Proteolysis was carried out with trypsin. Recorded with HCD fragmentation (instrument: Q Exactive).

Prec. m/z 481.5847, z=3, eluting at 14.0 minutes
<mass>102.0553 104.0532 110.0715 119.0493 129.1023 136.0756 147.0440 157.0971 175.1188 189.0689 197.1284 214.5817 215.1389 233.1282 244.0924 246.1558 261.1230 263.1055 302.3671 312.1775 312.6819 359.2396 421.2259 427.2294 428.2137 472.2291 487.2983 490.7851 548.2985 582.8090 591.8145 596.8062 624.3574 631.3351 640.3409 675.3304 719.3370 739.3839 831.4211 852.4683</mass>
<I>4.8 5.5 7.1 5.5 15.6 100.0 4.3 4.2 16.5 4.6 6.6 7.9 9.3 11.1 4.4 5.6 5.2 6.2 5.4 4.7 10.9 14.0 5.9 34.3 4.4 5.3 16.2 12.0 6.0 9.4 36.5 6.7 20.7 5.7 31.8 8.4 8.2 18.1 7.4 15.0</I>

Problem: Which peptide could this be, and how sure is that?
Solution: YPSDKLDHQLAR
Confidence in the match: very high

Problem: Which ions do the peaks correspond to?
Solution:
- 175.1188: y1
- 246.1558: y2
- 359.2396: y3
- 487.2983: y4
- 624.3574: y5
- 312.6819: y5++
- 739.3839: y6
- 852.4683: y7
- 490.7851: y8++
- 548.2985: y9++
- 591.8145: y10++
- 640.3409: y11++
- 427.2294: y11+++
- 261.1230: b2
- 582.8090: y10-H2O++
- 631.3351: y11-H2O++
- 233.1282: a2
- 428.2137: int(PSDK)
- 110.0715: H immonium
- 136.0756: Y immonium